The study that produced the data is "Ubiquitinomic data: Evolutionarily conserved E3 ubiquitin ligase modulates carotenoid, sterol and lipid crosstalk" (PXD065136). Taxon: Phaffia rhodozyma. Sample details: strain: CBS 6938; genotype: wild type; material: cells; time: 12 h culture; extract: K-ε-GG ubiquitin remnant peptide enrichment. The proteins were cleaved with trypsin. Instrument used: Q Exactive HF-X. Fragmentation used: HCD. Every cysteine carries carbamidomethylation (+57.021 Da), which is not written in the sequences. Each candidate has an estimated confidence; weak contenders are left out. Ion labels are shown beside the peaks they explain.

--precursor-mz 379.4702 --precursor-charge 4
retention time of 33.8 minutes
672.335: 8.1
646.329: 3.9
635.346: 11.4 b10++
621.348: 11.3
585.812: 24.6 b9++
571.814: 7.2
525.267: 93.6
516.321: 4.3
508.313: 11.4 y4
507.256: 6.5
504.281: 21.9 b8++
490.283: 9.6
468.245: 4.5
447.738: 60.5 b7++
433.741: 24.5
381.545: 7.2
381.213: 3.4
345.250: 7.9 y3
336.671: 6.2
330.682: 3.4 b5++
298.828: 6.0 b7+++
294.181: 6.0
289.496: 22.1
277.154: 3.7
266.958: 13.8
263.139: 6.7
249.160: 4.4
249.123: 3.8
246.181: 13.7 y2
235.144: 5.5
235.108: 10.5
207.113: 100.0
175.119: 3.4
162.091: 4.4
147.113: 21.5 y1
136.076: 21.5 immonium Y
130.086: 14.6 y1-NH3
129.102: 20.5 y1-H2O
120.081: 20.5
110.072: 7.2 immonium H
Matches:
1. RSPYRPHLYVVK	very strong, 99%
Chemical formula: C71H111N21O16
Protein: Cpii coat sec24 protein (A0A0F7SHF1)
Residues: 878-889
Observed mass: 1513.852 Da
Order not shown by the fragments: R1-R5, P6-H7